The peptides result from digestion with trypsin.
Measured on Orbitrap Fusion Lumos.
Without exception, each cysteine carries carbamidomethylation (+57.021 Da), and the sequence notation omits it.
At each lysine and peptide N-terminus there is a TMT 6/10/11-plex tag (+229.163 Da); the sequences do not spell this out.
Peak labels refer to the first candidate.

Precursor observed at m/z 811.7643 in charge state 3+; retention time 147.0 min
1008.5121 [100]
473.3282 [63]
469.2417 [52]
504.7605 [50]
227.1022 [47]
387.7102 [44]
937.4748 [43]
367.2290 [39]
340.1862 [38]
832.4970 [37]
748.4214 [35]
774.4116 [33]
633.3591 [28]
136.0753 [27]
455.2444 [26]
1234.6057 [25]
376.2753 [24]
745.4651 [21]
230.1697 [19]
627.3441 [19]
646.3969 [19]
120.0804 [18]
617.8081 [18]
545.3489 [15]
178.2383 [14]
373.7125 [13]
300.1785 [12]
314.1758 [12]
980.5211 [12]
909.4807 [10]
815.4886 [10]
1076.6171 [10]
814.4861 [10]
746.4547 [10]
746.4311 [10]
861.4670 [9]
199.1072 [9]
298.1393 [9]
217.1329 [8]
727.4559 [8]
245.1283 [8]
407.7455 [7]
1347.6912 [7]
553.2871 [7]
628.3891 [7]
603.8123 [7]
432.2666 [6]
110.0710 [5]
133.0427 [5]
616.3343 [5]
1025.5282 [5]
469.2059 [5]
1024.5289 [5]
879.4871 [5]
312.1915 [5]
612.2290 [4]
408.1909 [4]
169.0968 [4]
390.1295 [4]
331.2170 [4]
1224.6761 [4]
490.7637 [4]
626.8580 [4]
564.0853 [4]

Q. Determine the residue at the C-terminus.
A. K (lysine).

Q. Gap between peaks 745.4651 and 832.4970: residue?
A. A residue mass of 87.0320, that of serine (S), matches the observed gap of 87.0319.

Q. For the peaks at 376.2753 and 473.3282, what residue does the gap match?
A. The spacing comes out at 97.0529. That corresponds to proline (P), residue mass 97.0528.

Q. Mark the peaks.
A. y1+ +K = 376.2753, y2+ +P = 473.3282, y3+ +C = 633.3591, y5+ +DI = 861.4670, y6+ +Y = 1024.5289, b1+ +T = 331.2170, b2+ +T = 432.2666, b3+ +I = 545.3489, b4+ +T = 646.3969, b5+ +V = 745.4651, b6+ +S = 832.4970, b8+ +PF = 1076.6171, y3-NH3+ = 616.3343, b4-H2O+ = 628.3891, b5-H2O+ = 727.4559, b6-H2O+ = 814.4861, imm(F) = 120.0804, imm(C(cam)) = 133.0427, imm(Y) = 136.0753, cleaved tag = 230.1697, b6-H2O+ 13C = 815.4886, y6+ 13C = 1025.5282

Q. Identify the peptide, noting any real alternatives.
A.
* TTITVSPFFGEYDICPK: firm, 99%

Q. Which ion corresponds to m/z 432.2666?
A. At m/z 432.2666 the ion is b2+, which denotes the first 2 residues (TT), charge 1+.